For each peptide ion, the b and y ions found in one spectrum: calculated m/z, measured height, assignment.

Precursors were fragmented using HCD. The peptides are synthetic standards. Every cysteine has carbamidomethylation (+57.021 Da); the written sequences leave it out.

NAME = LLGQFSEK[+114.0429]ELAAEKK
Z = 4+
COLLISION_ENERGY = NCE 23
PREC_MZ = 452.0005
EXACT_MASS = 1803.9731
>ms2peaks
* {526.942, 100} <y13+++>
* {697.370, 72} <y11++>
* {564.637, 67} <y14+++>
* {227.175, 23} <b2>
* {623.836, 23} <y10++>
* {546.325, 14} <y5>
* {789.910, 14} <y13++>
* {475.287, 13} <y4>
* {580.320, 9} <y9++>
* {761.399, 7} <y12++>
* {507.935, 6} <y12+++>
* {515.798, 5} <y8++>
* {559.324, 5} <b5>
* {573.793, 5} <b9++>
* {147.113, 4} <y1>
* {330.208, 4} <y6++>
* {465.249, 4} <y11+++>
* {659.409, 4} <y6>
* {273.666, 3} <y5++>
* {275.208, 3} <y2>
* {412.255, 3} <b4>
* {416.226, 3} <y10+++>
* {387.215, 2} <y9+++>
* {404.250, 2} <y3>
* {646.356, 2} <b6>
* {238.147, 1} <y4++>

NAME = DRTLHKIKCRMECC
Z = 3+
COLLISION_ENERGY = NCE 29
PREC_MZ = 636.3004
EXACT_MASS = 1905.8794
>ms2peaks
* {376.214, 100} <b6++>
* {432.756, 75} <b7++>
* {179.048, 50} <y1>
* {623.326, 50} <b5>
* {1043.389, 50} <y7>
* {642.788, 38} <y9++>
* {915.294, 38} <y6>
* {339.079, 25} <y2>
* {496.804, 25} <b8++>
* {522.198, 25} <y7++>
* {578.740, 25} <y8++>
* {784.911, 25} <b12++>
* {1156.473, 25} <y8>
* {751.421, 12} <b6>

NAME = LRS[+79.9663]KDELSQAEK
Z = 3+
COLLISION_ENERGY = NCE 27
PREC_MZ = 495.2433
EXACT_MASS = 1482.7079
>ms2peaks
* {562.283, 100} <y5>
* {147.113, 52} <y1>
* {347.193, 47} <y3>
* {675.367, 35} <y6>
* {461.723, 33} <b7++>
* {340.660, 32} <b5++>
* {405.181, 31} <b6++>
* {475.251, 18} <y4>
* {276.155, 14} <y2>
* {804.410, 14} <y7>
* {270.192, 13} <b2>
* {338.187, 11} <y6++>
* {669.308, 11} <b11++>
* {604.787, 9} <b10++>
* {281.645, 8} <y5++>
* {569.269, 7} <b9++>
* {505.239, 6} <b8++>
* {565.286, 5} <b4>
* {809.355, 5} <b6>
* {283.147, 4} <b4++>
* {680.313, 4} <b5>
* {919.437, 4} <y8>
* {524.269, 3} <y9++>
* {437.191, 2} <b3>
* {685.819, 2} <y11++>
* {922.439, 2} <b7>
* {402.709, 1} <y7++>
* {607.769, 1} <y10++>

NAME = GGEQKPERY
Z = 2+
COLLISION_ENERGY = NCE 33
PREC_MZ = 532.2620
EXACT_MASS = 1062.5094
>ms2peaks
* {564.278, 100} <y4>
* {692.373, 26} <y5>
* {244.093, 15} <b3>
* {338.182, 10} <y2>
* {441.725, 8} <b8++>
* {820.431, 5} <y6>
* {346.690, 4} <y5++>
* {115.050, 3} <b2>
* {467.225, 3} <y3>
* {372.151, 2} <b4>
* {597.299, 2} <b6>
* {182.081, 1} <y1>
* {726.342, 1} <b7>

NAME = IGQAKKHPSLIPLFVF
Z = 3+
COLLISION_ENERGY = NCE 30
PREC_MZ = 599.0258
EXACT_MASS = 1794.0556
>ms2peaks
* {765.961, 100} <b14++>
* {692.427, 77} <b13++>
* {166.086, 57} <y1>
* {587.359, 33} <b11++>
* {265.155, 23} <y2>
* {815.496, 17} <b15++>
* {635.885, 10} <b12++>
* {1173.710, 6} <b11>
* {299.171, 5} <b3>
* {370.208, 3} <b4>
* {530.817, 3} <b10++>

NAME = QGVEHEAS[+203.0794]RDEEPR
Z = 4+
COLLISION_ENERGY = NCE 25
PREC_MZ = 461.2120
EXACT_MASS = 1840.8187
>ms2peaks
* {272.172, 100} <y2>
* {646.292, 27} <y9++>
* {571.927, 24} <y13+++>
* {581.770, 24} <y8++>
* {476.883, 7} <y10+++>
* {546.252, 7} <y7++>
* {714.821, 6} <y10++>
* {530.257, 5} <y4>
* {519.897, 3} <y11+++>
* {175.119, 2} <y1>
* {401.214, 2} <y3>
* {552.920, 2} <y12+++>
* {645.284, 2} <y5>
* {779.342, 2} <y11++>

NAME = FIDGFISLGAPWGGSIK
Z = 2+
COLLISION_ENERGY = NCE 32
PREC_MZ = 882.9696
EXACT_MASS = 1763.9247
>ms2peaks
* {744.404, 100} <y7>
* {1072.579, 72} <y11>
* {872.462, 67} <y9>
* {1185.663, 34} <y12>
* {433.208, 26} <b4>
* {461.272, 24} <y5>
* {985.547, 24} <y10>
* {580.277, 21} <b5>
* {261.160, 18} <b2>
* {815.441, 16} <y8>
* {1504.779, 12} <y15>
* {1505.742, 12} <b15>
* {376.187, 10} <b3>
* {404.250, 8} <y4>
* {647.351, 7} <y6>
* {1389.753, 6} <y14>
* {1332.731, 5} <y13>
* {147.113, 4} <y1>
* {347.229, 4} <y3>
* {260.197, 3} <y2>
* {408.224, 2} <y8++>
* {780.393, 2} <b7>
* {1021.535, 2} <b10>

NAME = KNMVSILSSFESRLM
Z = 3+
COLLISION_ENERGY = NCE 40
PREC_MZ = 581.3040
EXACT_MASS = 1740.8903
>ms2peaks
* {635.318, 100} <y5>
* {506.276, 86} <y4>
* {673.370, 77} <b6>
* {956.451, 65} <y8>
* {782.387, 53} <y6>
* {869.419, 42} <y7>
* {560.286, 34} <b5>
* {150.058, 17} <y1>
* {473.254, 12} <b4>
* {374.186, 10} <b3>
* {786.454, 10} <b7>
* {263.142, 9} <y2>
* {419.243, 9} <y3>
* {243.145, 7} <b2>
* {1069.535, 6} <y9>
* {807.405, 4} <y14++>
* {740.385, 3} <b13++>
* {280.647, 2} <b5++>
* {391.697, 2} <y6++>

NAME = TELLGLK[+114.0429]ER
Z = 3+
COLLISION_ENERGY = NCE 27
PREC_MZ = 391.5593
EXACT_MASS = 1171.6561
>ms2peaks
* {716.405, 100} <y5>
* {231.098, 75} <b2>
* {546.299, 63} <y3>
* {304.162, 43} <y2>
* {659.383, 40} <y4>
* {415.248, 29} <y6++>
* {344.182, 24} <b3>
* {829.489, 21} <y6>
* {330.195, 19} <y4++>
* {175.119, 16} <y1>
* {358.706, 15} <y5++>
* {514.287, 8} <b5>
* {273.653, 7} <y3++>
* {471.790, 7} <y7++>
* {457.266, 2} <b4>
* {627.371, 2} <b6>
* {536.311, 1} <y8++>

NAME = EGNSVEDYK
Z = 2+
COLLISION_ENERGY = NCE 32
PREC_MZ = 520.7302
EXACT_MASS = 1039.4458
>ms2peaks
* {554.246, 100} <y4>
* {310.176, 98} <y2>
* {740.346, 44} <y6>
* {653.314, 43} <y5>
* {425.203, 41} <y3>
* {147.113, 39} <y1>
* {911.411, 14} <y8>
* {854.389, 13} <y7>
* {187.071, 10} <b2>
* {301.114, 4} <b3>
* {370.677, 4} <y6++>

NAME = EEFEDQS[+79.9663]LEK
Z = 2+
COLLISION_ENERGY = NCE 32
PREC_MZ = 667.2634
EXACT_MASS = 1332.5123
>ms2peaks
* {259.092, 100} <b2>
* {799.323, 82} <y6>
* {147.113, 78} <y1>
* {1075.434, 45} <y8>
* {928.366, 37} <y7>
* {389.239, 36} <y3>
* {276.155, 33} <y2>
* {556.238, 33} <y4>
* {684.296, 20} <y5>

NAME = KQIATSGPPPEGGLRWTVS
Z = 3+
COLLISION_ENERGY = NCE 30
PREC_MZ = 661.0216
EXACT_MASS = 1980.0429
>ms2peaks
* {686.383, 100} <b7>
* {1101.569, 57} <y10>
* {599.814, 42} <y11++>
* {875.473, 26} <y8>
* {1198.621, 26} <y11>
* {648.346, 20} <y5>
* {440.748, 18} <b9++>
* {888.973, 13} <b17++>
* {1004.516, 12} <y9>
* {106.050, 10} <y1>
* {783.436, 10} <b8>
* {551.288, 8} <y10++>
* {370.245, 7} <b3>
* {392.222, 7} <b8++>
* {818.452, 7} <y7>
* {205.118, 5} <y2>
* {938.507, 5} <b18++>
* {343.695, 4} <b7++>
* {441.282, 4} <b4>
* {542.330, 4} <b5>
* {489.274, 3} <b10++>
* {838.449, 3} <b16++>
* {257.161, 2} <b2>
* {553.796, 2} <b11++>
* {629.362, 2} <b6>
* {676.852, 2} <y13++>
* {761.430, 2} <y6>
* {1106.584, 2} <b11>

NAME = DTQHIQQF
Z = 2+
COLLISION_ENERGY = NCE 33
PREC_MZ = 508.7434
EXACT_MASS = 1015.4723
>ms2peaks
* {482.199, 100} <b4>
* {595.283, 79} <b5>
* {166.086, 72} <y1>
* {723.342, 70} <b6>
* {217.082, 23} <b2>
* {362.175, 20} <b6++>
* {851.401, 19} <b7>
* {294.145, 12} <y2>
* {426.204, 3} <b7++>

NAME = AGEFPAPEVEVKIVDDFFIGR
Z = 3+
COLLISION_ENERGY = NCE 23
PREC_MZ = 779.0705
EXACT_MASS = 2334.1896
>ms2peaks
* {966.017, 100} <y17++>
* {258.108, 35} <b3>
* {405.177, 22} <b4>
* {881.972, 20} <y15++>
* {1039.552, 8} <y18++>
* {917.491, 7} <y16++>
* {129.066, 6} <b2>
* {754.388, 4} <y6>
* {573.267, 3} <b6>
* {502.230, 2} <b5>
* {639.361, 2} <y5>
* {869.415, 2} <y7>
* {968.484, 2} <y8>
* {1081.568, 2} <y9>
* {654.869, 1} <y11++>
* {768.925, 1} <y13++>